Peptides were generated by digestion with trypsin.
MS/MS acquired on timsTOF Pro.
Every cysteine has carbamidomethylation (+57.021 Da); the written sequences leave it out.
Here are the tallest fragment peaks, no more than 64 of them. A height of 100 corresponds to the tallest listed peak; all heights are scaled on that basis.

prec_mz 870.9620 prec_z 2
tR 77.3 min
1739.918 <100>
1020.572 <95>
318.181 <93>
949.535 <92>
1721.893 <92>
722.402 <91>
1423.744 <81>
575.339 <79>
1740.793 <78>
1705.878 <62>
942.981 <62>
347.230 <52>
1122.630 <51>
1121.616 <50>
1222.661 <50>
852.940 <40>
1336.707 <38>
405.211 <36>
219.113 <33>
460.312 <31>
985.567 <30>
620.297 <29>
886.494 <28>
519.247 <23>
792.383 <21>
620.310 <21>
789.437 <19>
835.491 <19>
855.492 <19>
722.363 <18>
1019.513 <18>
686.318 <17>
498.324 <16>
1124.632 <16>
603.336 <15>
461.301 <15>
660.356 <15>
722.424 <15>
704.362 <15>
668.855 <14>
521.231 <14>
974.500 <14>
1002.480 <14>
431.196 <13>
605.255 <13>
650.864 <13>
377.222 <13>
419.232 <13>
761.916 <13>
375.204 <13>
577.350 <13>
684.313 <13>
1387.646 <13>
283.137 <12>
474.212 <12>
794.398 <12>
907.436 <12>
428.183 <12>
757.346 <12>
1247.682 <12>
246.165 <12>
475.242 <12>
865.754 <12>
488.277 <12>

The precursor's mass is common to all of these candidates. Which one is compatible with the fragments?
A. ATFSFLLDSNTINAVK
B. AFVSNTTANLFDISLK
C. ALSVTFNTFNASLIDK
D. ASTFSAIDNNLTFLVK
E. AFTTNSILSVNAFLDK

Answer: B, AFVSNTTANLFDISLK. b and y ions matched: 0 for A, 20 for B, 1 for C, 1 for D and 2 for E.

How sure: almost certain
Fragment assignments:
b2	219.113
b3	318.181
y3	347.230
internal NLF	375.204
b4	405.211
y4	460.312
b5	519.247
y5	575.339
y11-NH3²⁺	603.336
b6	620.310
y12-NH3²⁺	660.356
y12²⁺	668.855
y6	722.402
y14²⁺	761.916
b8	792.383
y7	835.491
y8	949.535
b10-NH3	1002.480
b10	1019.513
y9	1020.572
y10	1121.616
y11	1222.661
y12	1336.707
y13	1423.744